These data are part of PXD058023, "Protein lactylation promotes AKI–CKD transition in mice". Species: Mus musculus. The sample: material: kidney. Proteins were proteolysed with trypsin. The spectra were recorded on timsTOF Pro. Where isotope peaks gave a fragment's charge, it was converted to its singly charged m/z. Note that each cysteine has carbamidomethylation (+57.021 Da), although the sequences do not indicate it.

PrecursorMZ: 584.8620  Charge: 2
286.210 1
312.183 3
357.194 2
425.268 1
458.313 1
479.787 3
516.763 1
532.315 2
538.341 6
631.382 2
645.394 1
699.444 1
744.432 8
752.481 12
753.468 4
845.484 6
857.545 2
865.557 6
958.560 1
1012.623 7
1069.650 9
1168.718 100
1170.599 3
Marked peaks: 312.18: y(2), 425.27: y(3), 538.34: y(4), 752.48: y(5), 865.56: y(6), 1012.62: y(7), 1069.65: y(8), 631.38: b(5), 857.55: b(7), 1168.72: precursor, 532.32: GFLK[+86.0368] internal
Peptide call: VGFLK[+86.0368]ILHR 0.90
Molecular formula: C56H93N15O12; Calculated mass: 1167.7128 Da; Precursor mass error: -2.9 ppm; Share of listed intensity explained: 82%; Cleavages seen: 7 of 8; Source protein: Adipose-secreted signaling protein (Adissp, Q9D1K7); Position in protein: 55-63; Precursor neutral mass: 1167.709 Da; Residues whose order the peaks leave open: H8-R9